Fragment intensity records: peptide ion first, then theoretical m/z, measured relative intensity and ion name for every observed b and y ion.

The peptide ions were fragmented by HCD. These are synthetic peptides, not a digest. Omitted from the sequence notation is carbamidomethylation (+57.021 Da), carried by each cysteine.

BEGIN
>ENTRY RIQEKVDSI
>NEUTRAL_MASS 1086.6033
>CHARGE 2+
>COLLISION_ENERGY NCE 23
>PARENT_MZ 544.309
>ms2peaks
132.102  3 (y1+); 219.134  22 (y2+); 270.192  2 (b2+); 334.161  14 (y3+); 377.732  15 (b6++); 398.251  7 (b3+); 433.229  5 (y4+); 435.246  100 (b7++)
478.762  50 (b8++); 527.294  18 (b4+); 561.324  5 (y5+); 655.389  20 (b5+); 690.367  2 (y6+); 754.457  31 (b6+); 869.484  19 (b7+)
END

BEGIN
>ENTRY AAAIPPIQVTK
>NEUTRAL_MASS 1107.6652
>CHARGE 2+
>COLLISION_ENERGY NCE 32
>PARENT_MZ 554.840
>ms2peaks
143.081  14 (b2+); 147.113  2 (y1+); 214.119  56 (b3+); 248.160  1 (y2+); 327.203  6 (b4+); 343.216  2 (y6++); 391.742  26 (y7++); 475.287  1 (y4+)
588.372  1 (y5+); 685.424  8 (y6+); 782.477  100 (y7+); 895.561  3 (y8+); 966.598  2 (y9+)
END

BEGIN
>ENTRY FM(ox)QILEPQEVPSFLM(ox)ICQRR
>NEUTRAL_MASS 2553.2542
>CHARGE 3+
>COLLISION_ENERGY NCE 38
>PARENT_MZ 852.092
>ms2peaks
175.119  41 (y1+); 295.111  100 (b2+); 423.170  82 (b3+); 536.254  16 (b4+); 619.309  4 (y4+); 649.338  5 (b5+); 662.337  13 (y10++); 711.871  8 (y11++)
888.948  42 (y14++); 953.469  13 (y15++); 1010.011  14 (y16++); 1323.666  5 (y10+)
END

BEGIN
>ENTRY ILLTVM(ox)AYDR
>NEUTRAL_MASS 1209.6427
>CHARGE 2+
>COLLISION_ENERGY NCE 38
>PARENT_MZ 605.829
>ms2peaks
175.119  66 (y1+); 227.175  100 (b2+); 290.146  7 (y2+); 336.145  4 (y5++); 340.259  6 (b3+); 385.679  4 (y6++); 453.209  11 (y3+); 524.246  31 (y4+)
671.282  33 (y5+); 770.350  26 (y6+); 871.398  43 (y7+); 984.482  33 (y8+); 1097.566  8 (y9+)
END

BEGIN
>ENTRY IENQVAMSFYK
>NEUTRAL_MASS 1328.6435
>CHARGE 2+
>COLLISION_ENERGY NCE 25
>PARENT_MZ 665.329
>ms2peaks
147.113  22 (y1+); 243.134  62 (b2+); 310.176  24 (y2+); 357.177  12 (b3+); 457.245  9 (y3+); 485.235  29 (b4+); 544.277  59 (y4+); 584.304  12 (b5+)
675.317  28 (y5+); 746.354  100 (y6+); 845.423  57 (y7+); 973.481  23 (y8+); 1087.524  97 (y9+); 1216.567  32 (y10+)
END

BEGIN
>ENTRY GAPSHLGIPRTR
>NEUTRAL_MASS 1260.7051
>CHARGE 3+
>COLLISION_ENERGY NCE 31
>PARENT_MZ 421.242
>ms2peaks
129.066  12 (b2+); 175.119  10 (y1+); 226.119  3 (b3+); 265.164  3 (y4++); 276.167  1 (y2+); 321.706  1 (y5++); 350.217  23 (y6++); 406.759  37 (y7++)
475.288  52 (y8++); 518.804  94 (y9++); 529.320  7 (y4+); 567.331  100 (y10++); 699.426  7 (y6+); 812.510  3 (y7+)
END

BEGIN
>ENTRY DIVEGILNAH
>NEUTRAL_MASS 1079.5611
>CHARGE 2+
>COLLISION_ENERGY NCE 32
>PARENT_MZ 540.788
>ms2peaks
156.077  27 (y1+); 227.114  17 (y2+); 229.118  100 (b2+); 284.166  1 (y5++); 328.187  19 (b3+); 341.157  24 (y3+); 377.198  1 (y7++); 426.732  4 (y8++)
454.241  31 (y4+); 457.229  3 (b4+); 514.251  4 (b5+); 567.325  6 (y5+); 624.346  59 (y6+); 627.335  2 (b6+); 753.389  41 (y7+); 852.457  31 (y8+)
END

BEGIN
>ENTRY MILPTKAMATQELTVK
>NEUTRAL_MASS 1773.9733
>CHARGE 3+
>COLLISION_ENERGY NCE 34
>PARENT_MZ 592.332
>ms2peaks
147.113  72 (y1+); 245.132  100 (b2+); 246.181  17 (y2+); 347.229  15 (y3+); 358.216  9 (b3+); 460.313  16 (y4+); 589.356  17 (y5+); 610.339  36 (y11++)
660.863  12 (y12++); 709.390  78 (y13++); 717.414  29 (y6+); 755.448  6 (b7+); 765.932  43 (y14++); 818.462  30 (y7+); 889.499  38 (y8+); 1020.539  45 (y9+)
1091.577  54 (y10+); 1219.672  12 (y11+); 1320.719  10 (y12+)
END

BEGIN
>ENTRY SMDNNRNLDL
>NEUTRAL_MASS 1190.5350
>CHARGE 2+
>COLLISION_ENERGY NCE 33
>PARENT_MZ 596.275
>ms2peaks
132.102  56 (y1+); 219.080  29 (b2+); 247.129  33 (y2+); 334.107  42 (b3+); 416.672  2 (b7++); 473.214  5 (b8++); 530.727  3 (b9++); 718.294  11 (b6+)
744.400  19 (y6+); 832.337  38 (b7+); 858.443  35 (y7+); 945.421  19 (b8+); 973.470  100 (y8+); 1060.448  33 (b9+)
END

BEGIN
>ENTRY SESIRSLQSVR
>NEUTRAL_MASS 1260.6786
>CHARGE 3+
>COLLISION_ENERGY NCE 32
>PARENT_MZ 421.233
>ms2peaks
175.119  13 (y1+); 181.113  1 (y3++); 217.082  10 (b2+); 274.187  1 (y2+); 287.153  1 (b5++); 304.114  1 (b3+); 330.669  1 (b6++); 345.201  1 (y6++)
361.219  7 (y3+); 387.211  1 (b7++); 423.251  4 (y7++); 479.793  8 (y8++); 489.278  6 (y4+); 523.309  100 (y9++); 573.299  1 (b5+); 587.831  12 (y10++)
602.362  2 (y5+); 660.331  1 (b6+); 689.394  7 (y6+); 773.415  1 (b7+); 845.495  1 (y7+); 901.474  1 (b8+)
END

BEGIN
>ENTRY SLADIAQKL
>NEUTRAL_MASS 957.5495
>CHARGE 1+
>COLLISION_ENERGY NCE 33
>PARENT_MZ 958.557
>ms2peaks
201.123  52 (b2+); 260.197  34 (y2+); 272.160  20 (b3+); 387.187  100 (b4+); 388.255  7 (y3+); 459.293  30 (y4+); 500.271  29 (b5+); 571.309  24 (b6+)
572.377  10 (y5+); 687.404  8 (y6+); 758.441  5 (y7+)
END